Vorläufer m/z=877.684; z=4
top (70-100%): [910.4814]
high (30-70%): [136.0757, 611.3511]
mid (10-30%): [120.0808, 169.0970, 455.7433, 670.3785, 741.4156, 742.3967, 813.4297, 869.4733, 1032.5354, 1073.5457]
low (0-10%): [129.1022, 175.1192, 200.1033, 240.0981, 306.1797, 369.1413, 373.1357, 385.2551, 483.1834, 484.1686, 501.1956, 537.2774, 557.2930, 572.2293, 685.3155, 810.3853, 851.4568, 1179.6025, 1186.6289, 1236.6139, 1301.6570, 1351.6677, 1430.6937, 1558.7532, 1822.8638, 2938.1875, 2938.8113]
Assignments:
| m/z | ion |
|---|---|
| 120.0808 | immonium F |
| 136.0757 | immonium Y |
| 169.0970 | int. PA |
| 175.1192 | y1 |
| 200.1033 | int. AQ |
| 306.1797 | y5^2 |
| 373.1357 | int. QED |
| 385.2551 | y3 |
| 455.7433 | y8^2 |
| 501.1956 | int. QQED |
| 537.2774 | y9^2 |
| 557.2930 | b5 |
| 611.3511 | y5 |
| 670.3785 | b6 |
| 741.4156 | b7 |
| 742.3967 | y6 |
| 810.3853 | b15-18^2 |
| 813.4297 | y7 |
| 851.4568 | b8-18 |
| 869.4733 | b8 |
| 910.4814 | y8 |
| 1032.5354 | b9 |
| 1073.5457 | y9 |
| 1179.6025 | b10 |
| 1186.6289 | y10 |
| 1236.6139 | b11 |
| 1301.6570 | y11 |
| 1430.6937 | y12 |
| 1558.7532 | y13 |
Interpretation: KLDEALAQYFGNGTELAQQEDIYPAMPEPIR (99%)
Modified residues: none
Calculated mass: 3506.7028 Da
Matched intensity: 91%
Bonds covered: 18 of 30
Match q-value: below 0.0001
From protein: DNA topoisomerase 3-alpha (TOP3A, Q13472)
Position in protein: 626-656
Neutral mass: 3506.707 Da
Residues whose order the peaks leave open: K1-A5, N12-Q18, P27-E28, P29-I30

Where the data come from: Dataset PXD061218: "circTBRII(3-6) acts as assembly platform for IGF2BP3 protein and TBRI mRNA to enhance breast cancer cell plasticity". Sample from Homo sapiens. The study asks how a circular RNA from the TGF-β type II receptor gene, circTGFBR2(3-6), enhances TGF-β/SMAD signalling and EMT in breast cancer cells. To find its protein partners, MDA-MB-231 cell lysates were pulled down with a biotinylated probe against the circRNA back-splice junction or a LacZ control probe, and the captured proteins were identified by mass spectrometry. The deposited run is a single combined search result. Recorded for this sample: strain: MDA-MB-231; material: cell lysate; extract: RNA pull-down with biotinylated antisense probe, on-bead tryptic digest. The sample was digested using trypsin. MS instrument: Orbitrap Exploris 480 | fragmentation: HCD.